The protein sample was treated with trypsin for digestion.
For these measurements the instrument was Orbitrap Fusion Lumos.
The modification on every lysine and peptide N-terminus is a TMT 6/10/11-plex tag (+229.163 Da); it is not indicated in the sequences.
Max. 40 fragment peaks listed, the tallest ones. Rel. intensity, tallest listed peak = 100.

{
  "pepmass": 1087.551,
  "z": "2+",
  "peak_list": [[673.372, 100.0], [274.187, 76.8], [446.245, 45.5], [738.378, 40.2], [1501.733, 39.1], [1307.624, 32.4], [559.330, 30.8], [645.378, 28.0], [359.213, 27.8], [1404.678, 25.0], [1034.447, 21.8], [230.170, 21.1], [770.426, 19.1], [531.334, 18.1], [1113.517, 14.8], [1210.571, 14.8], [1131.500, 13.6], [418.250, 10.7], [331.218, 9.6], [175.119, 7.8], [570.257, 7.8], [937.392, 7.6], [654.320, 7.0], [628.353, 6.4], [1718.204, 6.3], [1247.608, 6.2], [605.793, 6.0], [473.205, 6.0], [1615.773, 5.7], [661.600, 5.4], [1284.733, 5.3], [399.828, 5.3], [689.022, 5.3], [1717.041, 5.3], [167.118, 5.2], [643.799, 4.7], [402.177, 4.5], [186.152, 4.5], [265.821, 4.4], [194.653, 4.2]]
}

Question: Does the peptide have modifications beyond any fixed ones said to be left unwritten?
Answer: No, none.

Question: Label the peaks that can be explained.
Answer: 175.119 -> y1 +R; 274.187 -> y2 +V; 738.378 -> y6; 1113.517 -> y9 +PYD; 1210.571 -> y10 +P; 605.793 -> y10++; 1307.624 -> y11 +P; 654.320 -> y11++; 1404.678 -> y12 +P; 1501.733 -> y13 +P; 1615.773 -> y14 +N; 359.213 -> b1 +E; 446.245 -> b2 +S; 559.330 -> b3 +L; 673.372 -> b4 +N; 770.426 -> b5 +P; 331.218 -> a1; 418.250 -> a2; 531.334 -> a3; 645.378 -> a4; 473.205 -> internal PPYD; 570.257 -> internal PPPYD; 230.170 -> tag ion

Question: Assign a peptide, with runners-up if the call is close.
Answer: ESLNPPPPPYDSYVDVR (99%)

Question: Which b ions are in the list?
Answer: b1, b2, b3, b4 and b5.

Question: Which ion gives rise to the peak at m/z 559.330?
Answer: The ion b3 accounts for m/z 559.330: the first 3 residues (ESL), charge 1+.

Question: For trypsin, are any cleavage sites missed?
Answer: Zero missed sites.